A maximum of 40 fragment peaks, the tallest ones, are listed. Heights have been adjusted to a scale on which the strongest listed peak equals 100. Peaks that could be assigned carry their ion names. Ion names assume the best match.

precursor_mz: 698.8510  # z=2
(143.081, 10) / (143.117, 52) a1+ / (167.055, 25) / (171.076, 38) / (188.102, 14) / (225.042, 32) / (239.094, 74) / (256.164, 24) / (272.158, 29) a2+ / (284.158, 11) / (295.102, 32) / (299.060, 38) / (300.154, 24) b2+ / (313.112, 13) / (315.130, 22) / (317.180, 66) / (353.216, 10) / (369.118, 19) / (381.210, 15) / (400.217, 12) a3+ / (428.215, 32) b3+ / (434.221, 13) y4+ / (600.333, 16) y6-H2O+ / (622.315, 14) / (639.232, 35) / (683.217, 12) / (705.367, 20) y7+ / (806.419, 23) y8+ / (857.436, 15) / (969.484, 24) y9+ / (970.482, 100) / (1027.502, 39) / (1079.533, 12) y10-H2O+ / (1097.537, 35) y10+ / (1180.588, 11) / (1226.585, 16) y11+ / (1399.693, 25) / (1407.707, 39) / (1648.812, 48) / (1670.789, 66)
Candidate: [Carbamidomethyl]-LEQYTSAIEGTK
ID confidence: low
Alternative assignments: nothing close
Observed mass: 1395.687 Da

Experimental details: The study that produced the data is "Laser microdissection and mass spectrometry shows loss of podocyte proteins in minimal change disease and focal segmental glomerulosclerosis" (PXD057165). This one is from Homo sapiens. Conditions of this sample: material: kidney glomeruli (laser-microdissected, FFPE biopsy); clinical group: control (time zero kidney transplant). The peptides result from digestion with trypsin. Acquired on Q Exactive.